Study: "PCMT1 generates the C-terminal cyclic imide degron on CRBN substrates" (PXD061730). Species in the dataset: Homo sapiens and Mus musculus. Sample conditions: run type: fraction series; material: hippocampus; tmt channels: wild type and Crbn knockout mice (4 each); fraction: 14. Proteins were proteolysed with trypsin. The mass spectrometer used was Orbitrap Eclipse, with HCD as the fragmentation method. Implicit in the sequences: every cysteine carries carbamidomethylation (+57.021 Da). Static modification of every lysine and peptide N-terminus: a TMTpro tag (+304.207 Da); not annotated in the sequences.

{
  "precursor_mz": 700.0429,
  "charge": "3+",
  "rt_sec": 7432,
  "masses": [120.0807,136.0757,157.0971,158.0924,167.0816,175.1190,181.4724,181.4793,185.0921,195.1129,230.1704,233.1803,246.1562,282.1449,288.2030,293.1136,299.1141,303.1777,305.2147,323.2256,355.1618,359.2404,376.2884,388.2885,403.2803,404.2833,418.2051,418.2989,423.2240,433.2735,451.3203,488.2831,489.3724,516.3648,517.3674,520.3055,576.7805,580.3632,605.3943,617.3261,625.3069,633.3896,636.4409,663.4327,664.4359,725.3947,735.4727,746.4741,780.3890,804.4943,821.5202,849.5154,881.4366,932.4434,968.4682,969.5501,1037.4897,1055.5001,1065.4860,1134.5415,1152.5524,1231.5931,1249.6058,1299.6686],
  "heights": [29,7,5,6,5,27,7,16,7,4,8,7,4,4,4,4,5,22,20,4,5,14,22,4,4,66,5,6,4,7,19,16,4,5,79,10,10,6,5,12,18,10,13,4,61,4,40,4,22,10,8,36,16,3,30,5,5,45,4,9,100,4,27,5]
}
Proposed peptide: VLFANPPSSTYEEALR
ID confidence: confident, 99%
Modified residues: only the fixed ones; Calculated monoisotopic mass: 2097.1067 Da; Mass error: +0.1 ppm; Intensity explained: 80%; Cleavages seen: 15 of 15; Taxon: Mus musculus; Observed mass: 2097.107 Da; Order not fixed by the main ion series: none
Ions assigned:
y_10: 1152.5524
b_2: 517.3674
b_1: 404.2833
b_3: 664.4359
y_9: 1055.5001
b_4: 735.4727
b_5: 849.5154
y_8: 968.4682
F immonium: 120.0807
y_1: 175.1190
y_11: 1249.6058
a_1: 376.2884
y_6: 780.3890
intact tag: 305.2147
y_11++: 625.3069
y_7: 881.4366
y_4: 488.2831
y_3: 359.2404
a_3: 636.4409
y_5: 617.3261
y_10++: 576.7805
y_10-H2O: 1134.5415
a_5: 821.5202
Y immonium: 136.0757
int. PS: 185.0921
y_1-NH3: 158.0924
int. PS-CO: 157.0971
y_9-H2O: 1037.4897
int. PS-H2O: 167.0816
y_11-H2O: 1231.5931
a_2: 489.3724
int. YE: 293.1136
int. PP: 195.1129
y_2: 288.2030
int. PPS: 282.1449